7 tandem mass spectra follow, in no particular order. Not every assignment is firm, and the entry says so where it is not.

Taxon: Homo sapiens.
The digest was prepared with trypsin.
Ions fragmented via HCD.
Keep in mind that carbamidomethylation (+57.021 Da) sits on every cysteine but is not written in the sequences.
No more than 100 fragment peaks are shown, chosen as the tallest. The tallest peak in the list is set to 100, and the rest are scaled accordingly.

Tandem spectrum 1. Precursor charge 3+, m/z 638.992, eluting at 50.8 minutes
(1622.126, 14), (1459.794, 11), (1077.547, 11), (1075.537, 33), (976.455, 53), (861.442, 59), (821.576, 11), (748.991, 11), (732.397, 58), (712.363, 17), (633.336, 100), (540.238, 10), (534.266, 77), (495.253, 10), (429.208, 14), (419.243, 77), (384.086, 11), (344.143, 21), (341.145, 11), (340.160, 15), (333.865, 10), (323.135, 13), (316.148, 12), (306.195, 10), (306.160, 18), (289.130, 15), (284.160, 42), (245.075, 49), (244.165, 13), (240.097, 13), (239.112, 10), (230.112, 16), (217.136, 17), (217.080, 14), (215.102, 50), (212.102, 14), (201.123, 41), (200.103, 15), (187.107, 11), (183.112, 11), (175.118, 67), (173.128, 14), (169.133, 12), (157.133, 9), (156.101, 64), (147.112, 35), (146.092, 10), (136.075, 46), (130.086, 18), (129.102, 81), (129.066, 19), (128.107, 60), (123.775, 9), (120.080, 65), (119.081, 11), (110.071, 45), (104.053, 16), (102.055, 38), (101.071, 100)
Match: (ac)-LQQTQAQVDEVVDIMR
Estimated probability: 99%
Molecular formula: C80H135N23O29S
Measured neutral mass: 1913.954 Da
Assignments:
101.07,immonium Q
102.06,immonium E
104.05,immonium M
128.11,a1
156.10,b1
175.12,y1
187.11,internal VD-CO
200.10,internal QA
212.10,internal QT-H2O
215.10,internal VD
217.08,internal DE-CO
230.11,internal QT
245.08,internal DE
284.16,b2
289.13,y2-NH3
306.16,y2
344.14,internal VDE
419.24,y3
429.21,internal QTQA
495.25,b4-H2O
534.27,y4
633.34,y5
712.36,b6
732.40,y6
861.44,y7
1075.54,y9

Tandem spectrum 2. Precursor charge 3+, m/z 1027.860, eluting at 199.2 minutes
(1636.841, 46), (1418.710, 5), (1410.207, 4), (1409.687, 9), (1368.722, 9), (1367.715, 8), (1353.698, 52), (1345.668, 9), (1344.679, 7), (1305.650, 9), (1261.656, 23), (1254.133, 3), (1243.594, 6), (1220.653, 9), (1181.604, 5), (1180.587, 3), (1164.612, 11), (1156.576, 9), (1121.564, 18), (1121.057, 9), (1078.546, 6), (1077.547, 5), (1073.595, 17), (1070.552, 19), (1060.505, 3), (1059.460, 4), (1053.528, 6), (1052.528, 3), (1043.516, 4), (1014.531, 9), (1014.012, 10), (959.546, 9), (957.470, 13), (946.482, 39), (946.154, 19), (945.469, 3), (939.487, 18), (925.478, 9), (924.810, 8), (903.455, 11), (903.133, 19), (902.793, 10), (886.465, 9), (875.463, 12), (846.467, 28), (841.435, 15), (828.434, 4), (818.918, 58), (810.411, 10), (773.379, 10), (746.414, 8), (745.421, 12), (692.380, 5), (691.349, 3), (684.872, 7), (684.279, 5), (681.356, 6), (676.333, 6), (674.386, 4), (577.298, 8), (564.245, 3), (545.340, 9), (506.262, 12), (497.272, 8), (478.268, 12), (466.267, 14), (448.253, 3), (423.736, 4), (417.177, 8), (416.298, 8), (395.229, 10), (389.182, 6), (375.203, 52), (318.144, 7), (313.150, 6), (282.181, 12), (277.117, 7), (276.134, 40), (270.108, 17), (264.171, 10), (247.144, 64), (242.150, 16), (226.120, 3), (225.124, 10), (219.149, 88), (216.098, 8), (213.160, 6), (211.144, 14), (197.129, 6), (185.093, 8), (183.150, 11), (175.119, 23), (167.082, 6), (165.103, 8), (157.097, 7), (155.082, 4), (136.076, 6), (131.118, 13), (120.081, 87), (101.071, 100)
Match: VFQPSPLASQFELPGDFFNLTAEEIKR at M+1
Estimated probability: 85%
Molecular formula: C143H214N34O42
Measured neutral mass: 3080.558 Da (M+1 peak)
Assignments:
101.07,immonium Q
120.08,immonium F
155.08,internal PG
157.10,internal PS-CO
167.08,internal PS-H2O
175.12,y1
183.15,internal PL-CO
185.09,internal PS
211.14,internal PL
216.10,internal SQ
219.15,a2
226.12,internal QP
247.14,b2
264.17,y4-H2O++
270.11,internal PGD
276.13,internal FQ
277.12,internal FE
282.18,internal PLA
313.15,internal QPS
375.20,b3
395.23,internal PSPL
416.30,y3
417.18,internal PGDF
423.74,y7++
466.27,internal PSPLA
497.27,internal PLASQ
545.34,y4
564.25,internal PGDFF
674.39,y5
745.42,y6
810.41,y14-NH3++
818.92,y14++
846.47,y7
875.46,y15++
902.79,y24+++
903.13,y24+++ 13C
959.55,y8
1073.60,y9
1077.55,y18++
1121.06,y19++
1121.56,y19++ 13C
1156.58,y20++
1220.65,y10
1261.66,y22++
1344.68,y24-H2O++
1353.70,y24++
1367.72,y11
1368.72,y11 13C
1636.84,y14

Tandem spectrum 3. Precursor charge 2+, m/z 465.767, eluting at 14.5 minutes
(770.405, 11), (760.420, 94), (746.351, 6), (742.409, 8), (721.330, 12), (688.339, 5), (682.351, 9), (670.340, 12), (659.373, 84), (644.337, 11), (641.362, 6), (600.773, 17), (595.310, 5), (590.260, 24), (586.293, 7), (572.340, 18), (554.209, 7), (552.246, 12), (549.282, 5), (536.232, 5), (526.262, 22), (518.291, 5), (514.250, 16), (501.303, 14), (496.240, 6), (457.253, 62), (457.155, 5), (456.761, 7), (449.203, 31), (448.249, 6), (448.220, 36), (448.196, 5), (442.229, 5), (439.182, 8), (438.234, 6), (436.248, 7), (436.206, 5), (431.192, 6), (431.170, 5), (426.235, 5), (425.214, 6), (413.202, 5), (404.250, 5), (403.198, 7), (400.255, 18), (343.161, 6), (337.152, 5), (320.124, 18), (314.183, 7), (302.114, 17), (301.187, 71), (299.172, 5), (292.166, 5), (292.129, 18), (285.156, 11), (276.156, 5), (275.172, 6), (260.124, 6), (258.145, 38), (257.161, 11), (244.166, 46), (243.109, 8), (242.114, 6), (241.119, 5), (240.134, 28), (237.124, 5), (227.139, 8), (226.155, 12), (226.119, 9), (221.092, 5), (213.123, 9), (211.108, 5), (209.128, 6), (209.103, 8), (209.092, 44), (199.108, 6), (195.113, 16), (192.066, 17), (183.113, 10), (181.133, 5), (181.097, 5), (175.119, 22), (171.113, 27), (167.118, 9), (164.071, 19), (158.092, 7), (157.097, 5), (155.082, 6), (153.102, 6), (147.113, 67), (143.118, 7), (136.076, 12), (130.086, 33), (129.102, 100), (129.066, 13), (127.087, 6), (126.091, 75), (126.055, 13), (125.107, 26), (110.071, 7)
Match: (ac)-KTSATVGPK
Estimated probability: 99%
Molecular formula: C40H71N11O14
Measured neutral mass: 929.519 Da
Assignments:
129.10,y1-H2O
130.09,y1-NH3
143.12,a1
147.11,y1
171.11,b1
226.16,y2-H2O
227.14,y2-NH3
240.13,internal TVG-H2O
242.11,internal TSA-H2O
244.17,y2
258.15,internal TVG
260.12,internal TSA
301.19,y3
400.26,y4
413.20,b4-NH3
456.76,prec-H2O++
457.25,prec-NH3++
501.30,y5
514.25,b5-NH3
572.34,y6
641.36,y7-H2O
659.37,y7
670.34,b7-NH3
742.41,y8-H2O
760.42,y8

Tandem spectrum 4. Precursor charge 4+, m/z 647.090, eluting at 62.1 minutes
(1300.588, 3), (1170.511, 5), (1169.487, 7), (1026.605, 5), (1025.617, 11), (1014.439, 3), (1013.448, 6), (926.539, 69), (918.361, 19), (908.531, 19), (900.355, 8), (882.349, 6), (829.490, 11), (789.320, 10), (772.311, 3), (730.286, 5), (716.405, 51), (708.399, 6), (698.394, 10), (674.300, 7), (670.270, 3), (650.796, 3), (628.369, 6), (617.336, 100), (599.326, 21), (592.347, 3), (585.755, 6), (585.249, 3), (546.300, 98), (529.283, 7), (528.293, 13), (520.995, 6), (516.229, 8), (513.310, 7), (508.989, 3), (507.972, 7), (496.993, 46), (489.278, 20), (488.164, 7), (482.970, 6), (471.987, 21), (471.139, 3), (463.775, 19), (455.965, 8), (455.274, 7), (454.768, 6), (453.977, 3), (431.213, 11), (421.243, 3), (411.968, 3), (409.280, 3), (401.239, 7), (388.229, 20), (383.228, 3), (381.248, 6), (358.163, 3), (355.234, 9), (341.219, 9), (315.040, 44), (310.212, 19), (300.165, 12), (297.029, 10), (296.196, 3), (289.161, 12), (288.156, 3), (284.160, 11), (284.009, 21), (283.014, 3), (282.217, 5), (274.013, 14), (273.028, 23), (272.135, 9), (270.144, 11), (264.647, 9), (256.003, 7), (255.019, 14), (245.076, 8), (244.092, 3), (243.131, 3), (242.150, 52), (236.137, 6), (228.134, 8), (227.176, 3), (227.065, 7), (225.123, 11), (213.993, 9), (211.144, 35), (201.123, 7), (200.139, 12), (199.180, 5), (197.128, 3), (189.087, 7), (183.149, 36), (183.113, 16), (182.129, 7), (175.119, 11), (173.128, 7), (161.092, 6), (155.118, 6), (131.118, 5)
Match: TSIEDQDELSSLLQVPLVAGTVNR at M+1
Estimated probability: 90%
Molecular formula: C110H186N30O41
Measured neutral mass: 2584.331 Da (M+1 peak)
Assignments:
161.09,a2
173.13,internal SI-CO
175.12,y1
183.11,internal SI-H2O
183.15,internal PL-CO
189.09,b2
197.13,internal VP
199.18,internal LL-CO
200.14,internal QV-CO
201.12,internal SI
211.14,internal PL
225.12,internal IE-H2O
227.07,internal ED-H2O
227.18,internal LL
228.13,internal QV
236.14,y4-H2O++
242.15,internal LQ
243.13,internal IE
244.09,internal DQ
245.08,internal ED
264.65,y5-H2O++
270.14,internal LSS-H2O
272.14,y2-NH3
284.16,b3-H2O
288.16,internal LSS
289.16,y2
300.17,y6-H2O++
310.21,internal VPL
341.22,internal LQV
355.23,internal LLQ
358.16,internal IED
381.25,internal PLVA
388.23,y3
401.24,internal LSSL
409.28,internal VPLV
431.21,b4
454.77,y9-H2O++
455.27,y9-H2O++ 13C
463.78,y9++
488.16,internal EDQD
489.28,y4
513.31,y10++
528.29,y5-H2O
546.30,y5
599.33,y6-H2O
617.34,y6
674.30,b6
698.39,y7-H2O
716.41,y7
772.31,b7-NH3
789.32,b7
829.49,y8
900.36,b8-H2O
908.53,y9-H2O
918.36,b8
926.54,y9
1013.45,b9-H2O
1014.44,b9-NH3
1025.62,y10
1300.59,b12-H2O

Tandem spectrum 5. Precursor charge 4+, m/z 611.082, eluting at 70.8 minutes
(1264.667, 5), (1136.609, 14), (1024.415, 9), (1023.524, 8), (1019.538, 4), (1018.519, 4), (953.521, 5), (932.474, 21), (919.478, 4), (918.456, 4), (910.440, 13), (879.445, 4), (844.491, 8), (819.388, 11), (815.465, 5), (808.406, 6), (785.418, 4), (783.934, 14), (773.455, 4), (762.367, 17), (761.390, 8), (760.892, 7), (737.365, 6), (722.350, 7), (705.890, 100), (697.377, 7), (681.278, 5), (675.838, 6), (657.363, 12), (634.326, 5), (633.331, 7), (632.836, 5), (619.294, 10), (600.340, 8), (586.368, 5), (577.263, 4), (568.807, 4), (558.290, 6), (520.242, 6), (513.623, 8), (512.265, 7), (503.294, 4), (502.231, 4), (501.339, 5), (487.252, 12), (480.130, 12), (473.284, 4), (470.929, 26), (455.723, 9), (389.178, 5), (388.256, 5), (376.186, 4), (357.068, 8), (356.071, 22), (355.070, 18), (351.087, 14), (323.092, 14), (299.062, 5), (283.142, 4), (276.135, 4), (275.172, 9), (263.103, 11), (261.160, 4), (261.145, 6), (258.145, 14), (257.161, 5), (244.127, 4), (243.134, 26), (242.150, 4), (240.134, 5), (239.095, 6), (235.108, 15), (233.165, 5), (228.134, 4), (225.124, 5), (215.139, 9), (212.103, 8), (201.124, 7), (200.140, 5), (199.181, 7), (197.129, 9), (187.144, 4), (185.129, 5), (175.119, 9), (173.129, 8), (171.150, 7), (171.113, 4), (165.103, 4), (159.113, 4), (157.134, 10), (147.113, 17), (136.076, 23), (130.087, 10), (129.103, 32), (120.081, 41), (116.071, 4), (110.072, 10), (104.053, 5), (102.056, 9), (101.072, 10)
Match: FDKEIEIGVPNAQDRLDILQK
Estimated probability: 99%
Molecular formula: C108H177N29O35
Measured neutral mass: 2440.299 Da
Assignments:
101.07,immonium Q
102.06,immonium E
120.08,immonium F
129.10,y1-H2O
130.09,y1-NH3
147.11,y1
235.11,a2
257.16,y2-H2O
258.15,y2-NH3
263.10,b2
275.17,y2
283.14,internal PNA
388.26,y3
470.93,y12+++
501.34,y4
502.23,b4-H2O
520.24,b4
600.34,y10++
633.33,b5
657.36,y11++
697.38,y12-NH3++
705.89,y12++
762.37,b6
783.93,y14++
932.47,b8
1018.52,b18-H2O++

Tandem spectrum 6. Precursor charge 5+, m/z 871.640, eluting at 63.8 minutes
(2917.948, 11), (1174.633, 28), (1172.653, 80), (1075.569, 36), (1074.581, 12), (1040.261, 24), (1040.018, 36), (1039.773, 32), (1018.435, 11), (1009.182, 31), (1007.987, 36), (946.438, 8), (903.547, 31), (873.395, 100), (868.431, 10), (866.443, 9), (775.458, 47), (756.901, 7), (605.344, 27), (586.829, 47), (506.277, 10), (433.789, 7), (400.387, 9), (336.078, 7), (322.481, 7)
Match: AKKDDTDDEIAKYDGKWEVEEMKESKLPGDKGLVLMSR
Estimated probability: 60%
Measured neutral mass: 4353.164 Da
Assignments:
506.28,y4
586.83,y11++
605.34,y5
775.46,y7
903.55,y8
1018.44,b9
1172.65,y11

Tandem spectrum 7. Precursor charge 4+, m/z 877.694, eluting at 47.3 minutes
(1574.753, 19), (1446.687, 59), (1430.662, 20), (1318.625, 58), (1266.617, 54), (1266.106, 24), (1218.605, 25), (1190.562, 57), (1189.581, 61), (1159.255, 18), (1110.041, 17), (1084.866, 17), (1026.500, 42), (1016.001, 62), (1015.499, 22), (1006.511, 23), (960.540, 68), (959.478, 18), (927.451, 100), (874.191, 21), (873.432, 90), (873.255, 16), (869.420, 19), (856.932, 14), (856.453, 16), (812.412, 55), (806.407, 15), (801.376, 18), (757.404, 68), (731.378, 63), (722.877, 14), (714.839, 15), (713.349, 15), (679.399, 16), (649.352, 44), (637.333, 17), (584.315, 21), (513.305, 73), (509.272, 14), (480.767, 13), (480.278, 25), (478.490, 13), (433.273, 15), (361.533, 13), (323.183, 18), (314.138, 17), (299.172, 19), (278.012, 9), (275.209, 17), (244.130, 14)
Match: QGLLDKHGKPTDSTPATWKQEYVDYSESAKK
Estimated probability: 90%
Molecular formula: C155H239N41O52
Measured neutral mass: 3506.747 Da
Assignments:
244.13,internal DK
275.21,y2
299.17,b3
314.14,internal PTD
323.18,internal KHG
433.27,y4
480.28,b9-H2O++
480.77,b9-NH3++
509.27,b5-H2O
637.33,b12-NH3++
649.35,y6
714.84,y12-H2O++
731.38,b14-NH3++
812.41,y7
873.43,prec-NH3++++
927.45,y8
960.54,b9-NH3
1006.51,y17-H2O++
1015.50,y17++
1026.50,y9
1189.58,y10
1266.11,y22++
1266.62,y22++ 13C
1318.63,y11
1446.69,y12
1574.75,y13